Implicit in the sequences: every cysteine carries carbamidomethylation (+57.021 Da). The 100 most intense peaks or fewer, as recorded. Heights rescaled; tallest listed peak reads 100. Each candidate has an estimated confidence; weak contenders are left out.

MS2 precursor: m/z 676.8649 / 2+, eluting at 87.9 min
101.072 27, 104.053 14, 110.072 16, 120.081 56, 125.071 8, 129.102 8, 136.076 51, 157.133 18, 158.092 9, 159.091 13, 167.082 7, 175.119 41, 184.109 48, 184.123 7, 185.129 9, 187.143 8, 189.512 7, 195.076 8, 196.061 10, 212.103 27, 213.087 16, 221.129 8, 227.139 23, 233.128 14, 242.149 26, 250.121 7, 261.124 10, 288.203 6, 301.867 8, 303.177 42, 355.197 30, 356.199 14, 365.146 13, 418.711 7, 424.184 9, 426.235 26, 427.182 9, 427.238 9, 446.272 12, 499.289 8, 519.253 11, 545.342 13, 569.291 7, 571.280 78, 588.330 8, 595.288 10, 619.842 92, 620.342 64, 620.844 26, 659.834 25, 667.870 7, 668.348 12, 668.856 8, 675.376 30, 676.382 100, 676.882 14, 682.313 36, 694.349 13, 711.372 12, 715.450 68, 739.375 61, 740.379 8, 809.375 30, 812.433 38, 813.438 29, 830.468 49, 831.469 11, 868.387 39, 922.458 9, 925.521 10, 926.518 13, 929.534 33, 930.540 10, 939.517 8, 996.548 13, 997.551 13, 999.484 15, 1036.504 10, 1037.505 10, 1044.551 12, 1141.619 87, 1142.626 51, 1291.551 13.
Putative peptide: NPPDVDGLVGTIR
Chance of being right: 0.99
PTMs: none | Monoisotopic mass: 1351.7096 Da | Mass error: +4.2 ppm | Intensity explained: 37% | Cleavages seen: 10 of 12 | Source protein: Myelin protein zero-like protein 2 (Mpzl2, O70255) | Taxon: Mus musculus | Observed mass: 1351.715 Da | Order taken from the database: G7-L8, G10-T11
Annotation:
m/z 158.092: y1-NH3+
m/z 175.119: y1+
m/z 184.109: a2+
m/z 195.076: b2-NH3+
m/z 212.103: b2+
m/z 288.203: y2+
m/z 424.184: b4+
m/z 427.182: int PDVD
m/z 446.272: y4+
m/z 545.342: y5+
m/z 619.842: y12++
m/z 620.342: y12++ M+1
m/z 620.844: y12++ M+2
m/z 668.348: precursor-NH3++
m/z 668.856: precursor-NH3++ M+1
m/z 715.450: y7+
m/z 830.468: y8+
m/z 831.469: y8+ M+1
m/z 929.534: y9+
m/z 930.540: y9+ M+1
m/z 1044.551: y10+
m/z 1141.619: y11+
m/z 1142.626: y11+ M+1
Another precursor seems to contribute: AIMNLDVEQYR (2+, m/z 676.34): b2+ 185.129, y4+ 595.288, y5+ 694.349, y6+ 809.375, y7+ 922.458, y8+ 1036.504

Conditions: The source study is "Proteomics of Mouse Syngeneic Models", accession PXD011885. The sample comes from Mus musculus. Experimental condition: strain: 4T1; tumor type: breast cancer; extract: membrane-enriched fraction. The proteins were cleaved with trypsin. Fragmentation was carried out by HCD, with Q Exactive as the instrument.